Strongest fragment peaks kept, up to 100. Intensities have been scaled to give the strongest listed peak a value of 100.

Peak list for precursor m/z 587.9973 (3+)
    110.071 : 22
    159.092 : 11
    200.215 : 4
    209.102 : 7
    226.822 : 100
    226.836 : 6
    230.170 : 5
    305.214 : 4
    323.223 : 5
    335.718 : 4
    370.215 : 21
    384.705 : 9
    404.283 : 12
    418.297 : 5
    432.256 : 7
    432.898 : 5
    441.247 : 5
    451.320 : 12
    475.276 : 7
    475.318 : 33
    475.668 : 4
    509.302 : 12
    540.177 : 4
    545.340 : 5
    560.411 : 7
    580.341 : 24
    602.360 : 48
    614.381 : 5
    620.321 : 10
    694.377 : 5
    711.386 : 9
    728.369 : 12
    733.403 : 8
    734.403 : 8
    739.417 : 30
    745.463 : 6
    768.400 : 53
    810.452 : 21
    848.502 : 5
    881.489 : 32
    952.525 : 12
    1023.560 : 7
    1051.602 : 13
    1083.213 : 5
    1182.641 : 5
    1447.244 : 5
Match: [TMTpro]-GFAMGLAAHGLGTVR (0.99)
Modifications: a TMTpro tag on the N-terminus
Elemental formula: C72[13C]7H129N21[15N]2O20S
Calculated monoisotopic mass: 1760.9680 Da
Share of listed intensity explained: 53%
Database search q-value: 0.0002
Protein match: Putative murein hydrolase (Bd3457, Q6MHT2)
Organism: Bdellovibrio bacteriovorus
Neutral mass: 1760.970 Da
Peak assignments: 110.071: Imm-H, 209.102: internal AH, 305.214: intact tag, 370.215: y7++, 432.256: y4, 441.247: y9++, 509.302: b2, 545.340: y5, 580.341: b3, 602.360: y6, 694.377: b12++, 711.386: b4, 739.417: y7, 768.400: b5, 810.452: y8, 881.489: b6, 952.525: b7, 1023.560: b8, 1051.602: y11, 1182.641: y12

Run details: The sample was obtained from Bdellovibrio bacteriovorus HD100. Sample conditions: strain: HD100 and K-12 MG1655; material: cell pellet; genotype: wild type; medium: Ca/HEPES buffer. Cleaved with trypsin. The mass spectrometer used for acquisition was Orbitrap Fusion Lumos.